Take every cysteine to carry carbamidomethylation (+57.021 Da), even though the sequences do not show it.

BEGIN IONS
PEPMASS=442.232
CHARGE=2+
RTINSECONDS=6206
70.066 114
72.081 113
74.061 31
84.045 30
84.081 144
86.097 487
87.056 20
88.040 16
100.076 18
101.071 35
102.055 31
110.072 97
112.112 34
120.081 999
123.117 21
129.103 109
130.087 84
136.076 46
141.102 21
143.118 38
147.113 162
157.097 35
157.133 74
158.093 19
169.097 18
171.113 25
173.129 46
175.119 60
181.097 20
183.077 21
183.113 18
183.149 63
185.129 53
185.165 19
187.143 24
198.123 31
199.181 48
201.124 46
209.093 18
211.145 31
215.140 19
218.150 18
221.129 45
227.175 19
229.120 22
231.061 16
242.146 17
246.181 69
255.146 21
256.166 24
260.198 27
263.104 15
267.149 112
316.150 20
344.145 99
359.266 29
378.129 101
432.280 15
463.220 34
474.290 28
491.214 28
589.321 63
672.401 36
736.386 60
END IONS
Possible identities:
- FFDDLVK - 0.99
Mods: none | Molecular formula: C43H62N8O12 | Theoretical neutral mass: 882.4487 Da | Share of listed intensity explained: 66% | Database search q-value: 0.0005 | Species: Caenorhabditis elegans
Annotated peaks:
72.081 immonium V
84.081 immonium K-NH3
86.097 immonium L/I
88.040 immonium D
120.081 immonium F
129.103 y1-H2O+
130.087 y1-NH3+
147.113 y1+
201.124 int DL-CO
229.120 int DL
231.061 int DD
246.181 y2+
263.104 int FD
267.149 a2+
344.145 int DDL
359.266 y3+
378.129 int FDD
474.290 y4+
491.214 int FDDL
589.321 y5+
736.386 y6+

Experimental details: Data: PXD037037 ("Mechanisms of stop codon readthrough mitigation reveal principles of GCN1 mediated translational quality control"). The study's record names Caenorhabditis elegans and Homo sapiens. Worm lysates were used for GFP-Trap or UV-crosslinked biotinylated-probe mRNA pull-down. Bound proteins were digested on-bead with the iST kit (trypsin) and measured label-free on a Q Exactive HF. The sample was digested using trypsin. These are HCD spectra acquired on Q Exactive HF.